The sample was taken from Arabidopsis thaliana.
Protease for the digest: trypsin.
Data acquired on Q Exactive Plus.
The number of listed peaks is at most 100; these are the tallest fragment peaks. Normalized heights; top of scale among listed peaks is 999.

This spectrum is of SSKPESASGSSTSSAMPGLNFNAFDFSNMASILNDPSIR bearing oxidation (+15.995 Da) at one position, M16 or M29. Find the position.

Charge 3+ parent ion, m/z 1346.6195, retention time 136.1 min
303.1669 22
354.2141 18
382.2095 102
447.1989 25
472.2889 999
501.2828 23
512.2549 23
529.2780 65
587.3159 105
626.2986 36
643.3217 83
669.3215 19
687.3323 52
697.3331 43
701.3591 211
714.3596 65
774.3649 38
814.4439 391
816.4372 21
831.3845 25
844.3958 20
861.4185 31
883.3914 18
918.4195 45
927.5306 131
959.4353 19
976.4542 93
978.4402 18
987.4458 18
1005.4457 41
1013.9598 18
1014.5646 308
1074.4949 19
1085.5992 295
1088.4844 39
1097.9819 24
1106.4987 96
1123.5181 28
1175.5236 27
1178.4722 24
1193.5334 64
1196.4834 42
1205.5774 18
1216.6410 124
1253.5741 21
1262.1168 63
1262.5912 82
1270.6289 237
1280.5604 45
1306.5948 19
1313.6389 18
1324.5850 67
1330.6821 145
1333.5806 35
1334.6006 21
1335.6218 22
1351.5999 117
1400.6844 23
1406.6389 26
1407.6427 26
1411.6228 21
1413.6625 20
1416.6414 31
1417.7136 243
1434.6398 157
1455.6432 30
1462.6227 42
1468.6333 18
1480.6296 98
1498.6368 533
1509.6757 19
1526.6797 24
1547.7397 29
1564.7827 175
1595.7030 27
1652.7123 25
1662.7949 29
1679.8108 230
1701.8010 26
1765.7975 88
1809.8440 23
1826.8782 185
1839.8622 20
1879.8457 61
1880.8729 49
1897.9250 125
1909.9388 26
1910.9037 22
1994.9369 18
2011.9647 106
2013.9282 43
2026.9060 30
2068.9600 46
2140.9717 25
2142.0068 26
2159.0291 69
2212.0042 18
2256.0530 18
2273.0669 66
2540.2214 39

The modification is placed on M16, which gives SSKPESASGSSTSSAM(+15.99)PGLNFNAFDFSNMASILNDPSIR. y23++ at 1270.6289, y13+ at 1417.7136 and b16+ at 1498.6368 can be matched with the modification on M16, but not with it on M29.

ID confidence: secure, 99%
Marked peaks:
m/z 472.2889: y4+
m/z 587.3159: y5+
m/z 701.3591: y6+
m/z 814.4439: y7+
m/z 927.5306: y8+
m/z 1014.5646: y9+
m/z 1085.5992: y10+
m/z 1216.6410: y11+
m/z 1330.6821: y12+
m/z 1417.7136: y13+
m/z 1564.7827: y14+
m/z 1679.8108: y15+
m/z 1826.8782: y16+
m/z 1897.9250: y17+
m/z 2011.9647: y18+
m/z 2159.0291: y19+
m/z 2273.0669: y20+
m/z 2540.2214: y23+
m/z 1270.6289: y23++
m/z 303.1669: b3+
m/z 687.3323: b7+
m/z 774.3649: b8+
m/z 831.3845: b9+
m/z 918.4195: b10+
m/z 1005.4457: b11+
m/z 1106.4987: b12+
m/z 1193.5334: b13+
m/z 1280.5604: b14+
m/z 1351.5999: b15+
m/z 1498.6368: b16+
m/z 1595.7030: b17+
m/z 1652.7123: b18+
m/z 1765.7975: b19+
m/z 1879.8457: b20+
m/z 2026.9060: b21+
m/z 1013.9598: b21++
m/z 2212.0042: b23+
m/z 1411.6228: b28++
m/z 1400.6844: y13-NH3+
m/z 1662.7949: y15-NH3+
m/z 1809.8440: y16-NH3+
m/z 1994.9369: y18-NH3+
m/z 2142.0068: y19-NH3+
m/z 2256.0530: y20-NH3+
m/z 1262.1168: y23-NH3++
m/z 1335.6218: y24-NH3++
m/z 382.2095: b4-H2O+
m/z 669.3215: b7-H2O+
m/z 987.4458: b11-H2O+
m/z 1088.4844: b12-H2O+
m/z 1175.5236: b13-H2O+
m/z 1333.5806: b15-H2O+
m/z 1434.6398: b16-CH4SO+
m/z 1480.6296: b16-H2O+
m/z 1701.8010: b19-CH4SO+
m/z 1097.9819: b23-NH3++
m/z 1468.6333: b29-NH3++
m/z 447.1989: NFNA internal
m/z 529.2780: PGLNF internal
m/z 643.3217: PGLNFN internal